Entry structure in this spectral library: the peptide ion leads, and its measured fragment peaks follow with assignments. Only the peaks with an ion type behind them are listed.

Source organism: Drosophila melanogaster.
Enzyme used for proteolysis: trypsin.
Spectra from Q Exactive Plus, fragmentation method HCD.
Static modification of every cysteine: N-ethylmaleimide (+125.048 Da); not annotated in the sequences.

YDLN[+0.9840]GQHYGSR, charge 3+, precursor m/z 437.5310
101.072 = 0.11 "immonium Q"
110.072 = 0.22 "immonium H"
136.076 = 1.00 "immonium Y"
175.119 = 0.22 "y1"
251.103 = 0.21 "a2"
279.098 = 0.18 "b2"
310.151 = 0.08 "y5^2"
319.173 = 0.13 "y3"
402.692 = 0.22 "y7^2"
451.693 = 0.09 "y8-17^2"
460.205 = 0.47 "y8^2"
482.236 = 0.14 "y4"
507.741 = 0.07 "y9-18^2"
516.747 = 0.27 "y9^2"
574.260 = 0.18 "y10^2"
619.295 = 0.12 "y5"
919.402 = 0.12 "y8"
Probability correct: 0.98

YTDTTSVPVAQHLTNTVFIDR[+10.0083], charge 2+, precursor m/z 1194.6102
185.127 = 0.13 "y1"
300.155 = 0.05 "y2"
380.145 = 0.02 "b3"
396.225 = 0.02 "PVAQ internal"
413.239 = 0.03 "y3"
481.193 = 0.04 "b4"
560.307 = 0.10 "y4"
564.231 = 0.04 "b5-18"
582.241 = 0.02 "b5"
651.263 = 0.07 "b6-18"
659.374 = 0.03 "y5"
669.271 = 0.03 "b6"
740.346 = 0.03 "a7"
750.331 = 0.17 "b7-18"
760.423 = 0.02 "y6"
768.342 = 0.08 "b7"
810.940 = 0.35 "y14^2"
860.476 = 0.07 "y15^2"
874.467 = 0.03 "y7"
903.991 = 0.04 "y16^2"
954.511 = 0.03 "y17^2"
975.514 = 0.12 "y8"
1005.037 = 0.08 "y18^2"
1062.558 = 0.03 "y19^2"
1088.599 = 0.09 "y9"
1185.605 = 0.09 "precursor-18^2"
1186.103 = 0.15 "precursor-17^2"
1225.658 = 0.13 "y10"
1300.617 = 0.04 "b12"
1353.716 = 0.09 "y11"
1413.700 = 0.06 "b13"
1424.754 = 0.12 "y12"
1523.822 = 0.02 "y13"
1602.860 = 0.02 "y14-18"
1603.859 = 0.04 "y14-17"
1620.874 = 1.00 "y14"
1719.944 = 0.05 "y15"
1806.971 = 0.05 "y16"
2204.082 = 0.02 "b20"
2205.083 = 0.04 "b20 13C"
Probability correct: 0.99

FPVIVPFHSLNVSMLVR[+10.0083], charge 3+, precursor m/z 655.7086
169.134 = 0.35 "PV-28 internal"
185.128 = 0.13 "y1"
185.165 = 0.14 "VI-28 internal"
197.129 = 0.32 "PV internal"
199.144 = 0.11 "y3^2"
213.160 = 0.17 "VI internal"
217.134 = 0.33 "a2"
245.129 = 0.33 "b2"
310.213 = 0.22 "PVI internal"
344.197 = 0.15 "b3"
409.281 = 0.09 "PVIV internal"
429.286 = 0.05 "a4"
457.281 = 0.10 "b4"
469.269 = 0.05 "b8^2"
512.785 = 0.05 "b9^2"
556.351 = 0.05 "b5"
583.324 = 0.27 "y10^2"
606.683 = 0.36 "y16^3"
615.353 = 0.17 "y5"
650.036 = 0.05 "precursor-17^3"
696.380 = 0.15 "y12-18^2"
705.384 = 1.00 "y12^2"
714.422 = 0.07 "y6"
745.914 = 0.06 "y13-18^2"
746.411 = 0.06 "y13-17^2"
754.918 = 0.46 "y13^2"
811.461 = 0.29 "y14^2"
828.464 = 0.22 "y7"
860.995 = 0.26 "y15^2"
909.523 = 0.06 "y16^2"
941.549 = 0.13 "y8"
1028.580 = 0.34 "y9"
1165.641 = 0.08 "y10"
1409.761 = 0.17 "y12"
Probability correct: 0.99